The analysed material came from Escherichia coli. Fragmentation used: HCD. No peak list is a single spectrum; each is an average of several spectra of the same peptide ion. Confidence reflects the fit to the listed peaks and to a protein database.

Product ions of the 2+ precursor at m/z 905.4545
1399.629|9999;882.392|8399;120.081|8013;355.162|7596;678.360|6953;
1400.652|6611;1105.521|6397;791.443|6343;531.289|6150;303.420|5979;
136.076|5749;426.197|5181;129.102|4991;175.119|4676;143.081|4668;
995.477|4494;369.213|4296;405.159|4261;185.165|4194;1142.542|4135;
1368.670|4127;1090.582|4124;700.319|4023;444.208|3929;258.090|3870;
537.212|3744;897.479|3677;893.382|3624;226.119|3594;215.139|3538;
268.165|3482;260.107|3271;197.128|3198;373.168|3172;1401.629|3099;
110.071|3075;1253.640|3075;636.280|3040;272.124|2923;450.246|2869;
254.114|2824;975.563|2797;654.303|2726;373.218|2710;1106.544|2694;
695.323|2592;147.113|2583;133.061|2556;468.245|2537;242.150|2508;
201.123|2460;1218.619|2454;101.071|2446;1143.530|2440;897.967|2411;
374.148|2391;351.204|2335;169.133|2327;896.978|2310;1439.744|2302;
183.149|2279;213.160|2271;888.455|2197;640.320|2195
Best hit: QELADYDAIIFGTPTR
Confidence: 98%
Mods: none
Matched intensity: 24%
Bonds covered: 10 of 15
Organism: Escherichia coli
Order taken from the database: Q1-L3, A8-I9, G12-T13, P14-T15
Peak assignments: a(1) at 101.07; immonium F at 120.08; immonium Y at 136.08; y(1) at 175.12; y(3) at 373.22; y(5) at 531.29; y(6) at 678.36; y(7) at 791.44; y(9) at 975.56; y(10) at 1090.58; y(11) at 1253.64; y(12) at 1368.67; y(13) at 1439.74